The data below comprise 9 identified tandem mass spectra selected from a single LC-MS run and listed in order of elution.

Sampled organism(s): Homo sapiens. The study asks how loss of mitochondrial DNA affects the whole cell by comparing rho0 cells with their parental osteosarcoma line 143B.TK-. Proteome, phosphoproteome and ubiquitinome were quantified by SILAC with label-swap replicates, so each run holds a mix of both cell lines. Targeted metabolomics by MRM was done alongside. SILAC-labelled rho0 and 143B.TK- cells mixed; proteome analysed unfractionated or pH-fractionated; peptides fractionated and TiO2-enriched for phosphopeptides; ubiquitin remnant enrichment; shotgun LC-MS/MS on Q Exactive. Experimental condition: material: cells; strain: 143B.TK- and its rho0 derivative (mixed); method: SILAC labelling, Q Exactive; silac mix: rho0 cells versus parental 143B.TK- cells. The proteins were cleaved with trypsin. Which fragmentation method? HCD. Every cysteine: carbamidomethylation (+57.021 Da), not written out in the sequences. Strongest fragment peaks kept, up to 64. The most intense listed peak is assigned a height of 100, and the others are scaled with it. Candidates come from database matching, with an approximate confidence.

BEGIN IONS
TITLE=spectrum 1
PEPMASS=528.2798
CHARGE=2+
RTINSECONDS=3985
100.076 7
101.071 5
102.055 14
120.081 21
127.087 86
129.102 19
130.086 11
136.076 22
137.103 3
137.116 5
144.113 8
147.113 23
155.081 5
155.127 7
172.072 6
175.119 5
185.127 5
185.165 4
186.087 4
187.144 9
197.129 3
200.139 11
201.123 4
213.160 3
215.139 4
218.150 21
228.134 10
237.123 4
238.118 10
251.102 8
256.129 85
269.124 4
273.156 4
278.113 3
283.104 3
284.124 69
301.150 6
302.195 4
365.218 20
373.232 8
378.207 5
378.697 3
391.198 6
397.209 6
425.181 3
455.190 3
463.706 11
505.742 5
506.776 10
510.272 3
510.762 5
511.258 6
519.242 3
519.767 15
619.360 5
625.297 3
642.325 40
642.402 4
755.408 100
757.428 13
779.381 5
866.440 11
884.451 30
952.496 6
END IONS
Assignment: [Carbamyl]-KELNYFAK (prob. 0.99)
Mods: carbamylation on the N-terminus | From protein: Phosphoglycerate kinase 1 (PGK1, P00558) | Species: Homo sapiens | Residues whose order the peaks leave open: N4-Y5
Matched peaks: 147.113: y1, 218.150: y2, 365.218: y3, 642.325: y5, 755.408: y6, 378.207: y6 2+, 884.451: y7, 301.150: b2, 129.102: y1-H2O, 130.086: y1-NH3, 200.139: y2-H2O, 201.123: y2-NH3, 625.297: y5-NH3, 866.440: y7-H2O, 284.124: b2-NH3, 397.209: b3-NH3, 510.272: b4-H2O, 256.129: b4-NH3 2+, 144.113: a1, 273.156: a2, 519.767: precursor-NH3 2+, 228.134: internal-LN, 278.113: internal-NY, 391.198: internal-LNY, 425.181: internal-NYF, 102.055: E immonium, 120.081: F immonium, 136.076: Y immonium

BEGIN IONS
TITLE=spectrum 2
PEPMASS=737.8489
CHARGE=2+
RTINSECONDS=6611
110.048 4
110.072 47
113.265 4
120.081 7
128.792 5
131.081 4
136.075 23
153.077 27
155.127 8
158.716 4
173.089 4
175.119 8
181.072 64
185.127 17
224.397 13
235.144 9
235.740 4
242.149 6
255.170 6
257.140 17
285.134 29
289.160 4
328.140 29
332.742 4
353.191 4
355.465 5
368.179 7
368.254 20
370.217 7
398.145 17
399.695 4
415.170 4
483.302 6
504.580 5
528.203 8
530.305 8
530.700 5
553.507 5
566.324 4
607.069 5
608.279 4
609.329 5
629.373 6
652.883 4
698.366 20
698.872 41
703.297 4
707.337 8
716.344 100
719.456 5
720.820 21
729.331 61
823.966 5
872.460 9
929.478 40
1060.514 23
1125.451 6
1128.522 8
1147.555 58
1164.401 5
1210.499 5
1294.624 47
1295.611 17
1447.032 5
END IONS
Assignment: [Carbamyl]-HFSMGNEVLQNR (prob. 0.99)
Mods: carbamylation on the N-terminus | From protein: Vacuolar protein sorting-associated protein 16 homolog (VPS16, Q9H269) | Species: Homo sapiens | Residues whose order the peaks leave open: N6-E7, L9-Q10
Matched peaks: 175.119: y1, 289.160: y2, 530.305: y4, 629.373: y5, 872.460: y7, 929.478: y8, 1060.514: y9, 1147.555: y10, 1294.624: y11, 181.072: b1, 328.140: b2, 415.170: b3, 528.203: b4-H2O, 153.077: a1, 729.331: precursor-NH3 2+, 242.149: internal-LQ, 110.072: H immonium, 120.081: F immonium

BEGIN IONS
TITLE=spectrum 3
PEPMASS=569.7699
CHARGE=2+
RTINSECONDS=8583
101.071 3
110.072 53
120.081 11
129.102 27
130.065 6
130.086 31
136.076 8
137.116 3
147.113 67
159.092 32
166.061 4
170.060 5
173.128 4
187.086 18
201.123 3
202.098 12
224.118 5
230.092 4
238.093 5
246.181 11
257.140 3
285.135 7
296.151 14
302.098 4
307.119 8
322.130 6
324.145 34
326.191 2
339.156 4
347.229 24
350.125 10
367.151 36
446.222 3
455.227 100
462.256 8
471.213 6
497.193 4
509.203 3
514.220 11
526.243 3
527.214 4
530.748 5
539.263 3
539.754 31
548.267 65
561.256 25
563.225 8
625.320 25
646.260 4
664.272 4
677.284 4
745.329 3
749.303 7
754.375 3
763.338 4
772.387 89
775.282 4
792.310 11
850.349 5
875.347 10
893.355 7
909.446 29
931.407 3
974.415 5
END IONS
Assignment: [Carbamyl]-WHFYDTVK (prob. 0.99)
Mods: carbamylation on the N-terminus | From protein: Succinate dehydrogenase [ubiquinone] flavoprotein subunit, mitochondrial (SDHA, P31040) | Species: Homo sapiens | Residues whose order the peaks leave open: none
Matched peaks: 147.113: y1, 246.181: y2, 347.229: y3, 462.256: y4, 625.320: y5, 772.387: y6, 909.446: y7, 455.227: y7 2+, 230.092: b1, 367.151: b2, 514.220: b3, 677.284: b4, 792.310: b5, 893.355: b6, 129.102: y1-H2O, 130.086: y1-NH3, 754.375: y6-H2O, 446.222: y7-H2O 2+, 875.347: b6-H2O, 974.415: b7-H2O, 202.098: a1, 339.156: a2, 561.256: precursor-NH3 2+, 173.128: internal-TV-CO, 201.123: internal-TV, 257.140: internal-HF-CO, 285.135: internal-HF, 527.214: internal-FYDT, 563.225: internal-HFYD, 110.072: H immonium, 120.081: F immonium, 136.076: Y immonium, 159.092: W immonium

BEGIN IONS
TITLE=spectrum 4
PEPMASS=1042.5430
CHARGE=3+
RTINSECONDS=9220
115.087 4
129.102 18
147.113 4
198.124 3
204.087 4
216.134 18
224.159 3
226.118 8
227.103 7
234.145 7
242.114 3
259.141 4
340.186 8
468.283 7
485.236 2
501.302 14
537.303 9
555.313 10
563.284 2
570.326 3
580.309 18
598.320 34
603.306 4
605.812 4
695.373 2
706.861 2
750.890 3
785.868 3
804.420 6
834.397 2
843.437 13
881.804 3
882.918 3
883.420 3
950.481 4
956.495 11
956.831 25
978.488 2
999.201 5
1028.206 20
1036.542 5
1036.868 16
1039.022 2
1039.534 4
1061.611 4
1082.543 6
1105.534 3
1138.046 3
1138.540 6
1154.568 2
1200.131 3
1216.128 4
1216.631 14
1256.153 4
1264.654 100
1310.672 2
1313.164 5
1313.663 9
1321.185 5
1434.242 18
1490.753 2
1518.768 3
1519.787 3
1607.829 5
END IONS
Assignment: [Carbamyl]-SKPELPPGLSPEATAPVTPSRPEGGEPGLSK (prob. 0.90)
Mods: carbamylation on the N-terminus | From protein: Partner of Y14 and mago (PYM1, Q9BRP8) | Species: Homo sapiens | Residues whose order the peaks leave open: P3-E4, P7-L9, P11-A15, P16-T18, P19-E26, P27-L29
Matched peaks: 147.113: y1, 234.145: y2, 501.302: y5, 1310.672: y13, 1607.829: y16, 804.420: y16 2+, 1039.022: y21 2+, 1082.543: y22 2+, 1216.128: y25 2+, 1264.654: y26 2+, 1321.185: y27 2+, 1434.242: y29 2+, 956.495: y29 3+, 999.201: y30 3+, 259.141: b2, 485.236: b4, 598.320: b5, 695.373: b6, 1518.768: b15, 1313.164: b26 2+, 129.102: y1-H2O, 216.134: y2-H2O, 242.114: b2-NH3, 580.309: b5-H2O, 750.890: b15-H2O 2+, 570.326: a5, 1036.542: precursor-H2O 3+, 1036.868: precursor-NH3 3+, 227.103: internal-PE, 340.186: internal-PEL, 468.283: internal-KPEL, 956.831: y29 3+ isotope, 1313.663: b26 2+ isotope

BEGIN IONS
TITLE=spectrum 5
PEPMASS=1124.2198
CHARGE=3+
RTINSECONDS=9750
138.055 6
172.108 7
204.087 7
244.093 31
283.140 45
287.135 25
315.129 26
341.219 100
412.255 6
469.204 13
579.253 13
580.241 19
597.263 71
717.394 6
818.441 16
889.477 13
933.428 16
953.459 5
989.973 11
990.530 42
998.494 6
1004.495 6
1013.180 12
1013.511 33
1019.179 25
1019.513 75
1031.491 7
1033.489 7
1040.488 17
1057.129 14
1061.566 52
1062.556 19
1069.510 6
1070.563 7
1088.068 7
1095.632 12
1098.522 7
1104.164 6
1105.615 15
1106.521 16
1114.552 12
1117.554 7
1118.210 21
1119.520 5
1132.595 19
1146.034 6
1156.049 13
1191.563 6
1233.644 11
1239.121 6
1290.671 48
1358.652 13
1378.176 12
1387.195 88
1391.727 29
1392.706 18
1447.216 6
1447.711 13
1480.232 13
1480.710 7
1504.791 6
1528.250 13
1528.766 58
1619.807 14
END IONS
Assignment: GEGAPGQPAEDSVKQEGLDLTGTAATATSFAAPPK as its M+1 isotope (prob. 0.90)
Mods: none | From protein: Forkhead box protein P4 (FOXP4, Q8IVH2) | Species: Homo sapiens | Residues whose order the peaks leave open: G1-G3, P5-G6, P8-V13, K14-L18, S29-A31, P33-K35
Matched peaks: 341.219: y3, 412.255: y4, 717.394: y7, 818.441: y8, 889.477: y9, 990.530: y10, 1061.566: y11, 1132.595: y12, 1233.644: y13, 1290.671: y14, 1391.727: y15, 1504.791: y16, 1619.807: y17, 1088.068: y22 2+, 1387.195: y28 2+, 1528.250: y31 2+, 244.093: b3, 315.129: b4, 469.204: b6, 597.263: b7, 933.428: b19 2+, 989.973: b20 2+, 1040.488: b21 2+, 1119.520: b23 2+, 1378.176: y28-H2O 2+, 579.253: b7-H2O, 580.241: b7-NH3, 1031.491: b21-H2O 2+, 1146.034: b24-H2O 2+, 287.135: a4, 1118.210: precursor-NH3 3+, 283.140: internal-PGQ

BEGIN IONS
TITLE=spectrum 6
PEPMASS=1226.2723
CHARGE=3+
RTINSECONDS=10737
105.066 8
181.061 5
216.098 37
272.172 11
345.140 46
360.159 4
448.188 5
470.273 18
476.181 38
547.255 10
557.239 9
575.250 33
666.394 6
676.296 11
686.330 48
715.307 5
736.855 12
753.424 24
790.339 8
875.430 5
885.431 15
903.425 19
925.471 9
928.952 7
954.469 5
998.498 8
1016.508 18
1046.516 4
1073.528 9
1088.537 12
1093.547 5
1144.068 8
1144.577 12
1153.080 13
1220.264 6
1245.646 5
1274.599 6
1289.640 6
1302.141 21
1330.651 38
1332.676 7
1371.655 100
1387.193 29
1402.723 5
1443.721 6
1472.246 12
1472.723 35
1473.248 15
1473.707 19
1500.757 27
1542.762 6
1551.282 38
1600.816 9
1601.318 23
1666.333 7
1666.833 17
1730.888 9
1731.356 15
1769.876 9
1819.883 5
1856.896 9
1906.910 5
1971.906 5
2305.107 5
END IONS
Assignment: SQEMVTGGILGPGNHLLDSPSLTPGEYGDSPVPTPR as its M+1 isotope (prob. 0.90)
Mods: none | From protein: Chromodomain-helicase-DNA-binding protein 8 (CHD8, Q9HCK8) | Species: Homo sapiens | Residues whose order the peaks leave open: S1-Q2, P12-D18, P20-L22, G25-E26, G28-D29, P31-V32, P33-T34, P35-R36
Matched peaks: 272.172: y2, 470.273: y4, 666.394: y6, 753.424: y7, 925.471: y9, 1088.537: y10, 1274.599: y12, 1371.655: y13, 686.330: y13 2+, 736.855: y14 2+, 1769.876: y17, 885.431: y17 2+, 1856.896: y18, 928.952: y18 2+, 1302.141: y25 2+, 1330.651: y26 2+, 1387.193: y27 2+, 1472.246: y29 2+, 1500.757: y30 2+, 1551.282: y31 2+, 1600.816: y32 2+, 1666.333: y33 2+, 216.098: b2, 345.140: b3, 476.181: b4, 575.250: b5, 676.296: b6, 790.339: b8, 903.425: b9, 1016.508: b10, 1073.528: b11, 1153.080: b23 2+, 1542.762: y31-NH3 2+, 557.239: b5-H2O, 715.307: b7-H2O, 998.498: b10-H2O, 1093.547: b22-H2O 2+, 1144.068: b23-H2O 2+, 448.188: a4, 547.255: a5, 875.430: a9, 1220.264: precursor-NH3 3+, 360.159: internal-EMV, 1144.577: b23-H2O 2+ isotope, 1601.318: y32 2+ isotope, 1666.833: y33 2+ isotope

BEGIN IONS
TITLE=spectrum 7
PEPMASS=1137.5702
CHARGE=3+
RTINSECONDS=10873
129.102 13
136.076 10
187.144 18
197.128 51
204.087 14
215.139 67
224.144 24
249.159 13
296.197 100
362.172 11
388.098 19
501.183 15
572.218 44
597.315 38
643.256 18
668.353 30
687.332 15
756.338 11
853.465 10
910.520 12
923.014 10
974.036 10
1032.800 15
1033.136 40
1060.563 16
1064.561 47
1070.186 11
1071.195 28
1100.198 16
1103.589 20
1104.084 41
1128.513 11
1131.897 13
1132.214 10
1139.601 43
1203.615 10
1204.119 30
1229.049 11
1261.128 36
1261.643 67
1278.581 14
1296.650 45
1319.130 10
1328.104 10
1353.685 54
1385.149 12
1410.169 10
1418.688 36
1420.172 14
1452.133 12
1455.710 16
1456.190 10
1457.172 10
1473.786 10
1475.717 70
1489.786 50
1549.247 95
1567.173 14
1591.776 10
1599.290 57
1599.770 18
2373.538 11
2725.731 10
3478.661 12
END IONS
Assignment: ITVFDENADEASTAELSKPTVQPWIAPPMPR (prob. 0.90)
Mods: none | From protein: Mitotic checkpoint serine/threonine-protein kinase BUB1 beta (BUB1B, O60566) | Species: Homo sapiens | Residues whose order the peaks leave open: I1-T2, D5-E6, E10-A11, S12-A14, E15-K18, P19-Q22, P23-I25, P27-R31
Matched peaks: 597.315: y5, 668.353: y6, 1064.561: y9, 1489.786: y13, 974.036: y17 2+, 1103.589: y20 2+, 1203.615: y22 2+, 1261.128: y23 2+, 1296.650: y24 2+, 1353.685: y25 2+, 1475.717: y27 2+, 1549.247: y28 2+, 215.139: b2, 197.128: b2-H2O, 296.197: b3-H2O, 687.332: b6-H2O, 187.144: a2, 1131.897: precursor-NH3 3+, 362.172: internal-VFD, 1104.084: y20 2+ isotope

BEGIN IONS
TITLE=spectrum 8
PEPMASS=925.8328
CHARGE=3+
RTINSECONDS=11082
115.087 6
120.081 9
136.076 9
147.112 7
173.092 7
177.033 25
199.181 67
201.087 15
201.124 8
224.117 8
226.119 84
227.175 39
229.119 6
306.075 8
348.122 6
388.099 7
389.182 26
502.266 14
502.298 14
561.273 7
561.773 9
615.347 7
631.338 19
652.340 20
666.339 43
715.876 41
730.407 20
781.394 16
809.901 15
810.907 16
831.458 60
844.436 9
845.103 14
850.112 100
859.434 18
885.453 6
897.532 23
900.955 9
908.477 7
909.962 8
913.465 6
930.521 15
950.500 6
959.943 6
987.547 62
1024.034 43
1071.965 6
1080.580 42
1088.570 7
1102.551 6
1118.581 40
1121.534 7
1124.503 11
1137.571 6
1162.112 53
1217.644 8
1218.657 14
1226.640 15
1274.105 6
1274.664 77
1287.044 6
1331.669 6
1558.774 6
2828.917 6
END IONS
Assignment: ILPQYIFNSRDPIVMGVTVEAGQVK as its M+1 isotope (prob. 0.90)
Mods: none | From protein: Eukaryotic translation initiation factor 5B (EIF5B, O60841) | Species: Homo sapiens | Residues whose order the peaks leave open: P3-Q4, N8-I13, A21-V24
Matched peaks: 147.112: y1, 502.298: y5, 631.338: y6, 730.407: y7, 831.458: y8, 930.521: y9, 987.547: y10, 1118.581: y11, 1217.644: y12, 950.500: y18 2+, 1024.034: y19 2+, 1080.580: y20 2+, 1162.112: y21 2+, 1274.664: y23 2+, 850.112: y23 3+, 227.175: b2, 615.347: b5, 199.181: a2, 173.092: internal-EA-CO, 201.087: internal-EA, 201.124: internal-VT, 226.119: internal-PQ, 229.119: internal-VE, 389.182: internal-PQY, 502.266: internal-LPQY, 120.081: F immonium, 136.076: Y immonium, 1218.657: y12 isotope

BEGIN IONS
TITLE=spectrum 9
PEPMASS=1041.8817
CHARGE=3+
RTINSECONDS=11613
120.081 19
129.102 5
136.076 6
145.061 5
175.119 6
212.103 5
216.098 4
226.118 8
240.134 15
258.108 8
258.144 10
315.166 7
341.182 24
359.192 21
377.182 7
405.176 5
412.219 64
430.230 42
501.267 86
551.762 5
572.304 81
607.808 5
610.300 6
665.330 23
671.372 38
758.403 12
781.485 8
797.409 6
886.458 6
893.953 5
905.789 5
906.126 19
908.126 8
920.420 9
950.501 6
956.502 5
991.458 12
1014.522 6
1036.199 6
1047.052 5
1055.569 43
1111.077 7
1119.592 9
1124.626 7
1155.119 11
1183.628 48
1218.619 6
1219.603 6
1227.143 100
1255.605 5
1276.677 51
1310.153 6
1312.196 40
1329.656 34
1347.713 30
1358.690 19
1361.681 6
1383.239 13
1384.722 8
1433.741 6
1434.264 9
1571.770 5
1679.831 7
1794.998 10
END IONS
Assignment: [Carbamyl]-TLTAAAVSGAQPILSKLEPQIASASEYAHR (prob. 0.99)
Mods: carbamylation on the N-terminus | From protein: Perilipin-3 (PLIN3, O60664) | Species: Homo sapiens | Residues whose order the peaks leave open: P12-I13, S15-K16, L17-E18, P19-I21, S23-H29
Matched peaks: 175.119: y1, 920.420: y8, 991.458: y9, 1329.656: y12, 665.330: y12 2+, 1571.770: y14, 893.953: y16 2+, 950.501: y17 2+, 1055.569: y19 2+, 1119.592: y20 2+, 1155.119: y21 2+, 1183.628: y22 2+, 1227.143: y23 2+, 1276.677: y24 2+, 1312.196: y25 2+, 1347.713: y26 2+, 1383.239: y27 2+, 145.061: b1, 258.144: b2, 359.192: b3, 430.230: b4, 501.267: b5, 572.304: b6, 671.372: b7, 758.403: b8, 886.458: b10, 1014.522: b11, 1794.998: b18, 1047.052: y19-NH3 2+, 1111.077: y20-NH3 2+, 1218.619: y23-NH3 2+, 240.134: b2-H2O, 341.182: b3-H2O, 412.219: b4-H2O, 797.409: b9-H2O, 216.098: internal-SGA, 226.118: internal-QP, 315.166: internal-TAAA, 136.076: Y immonium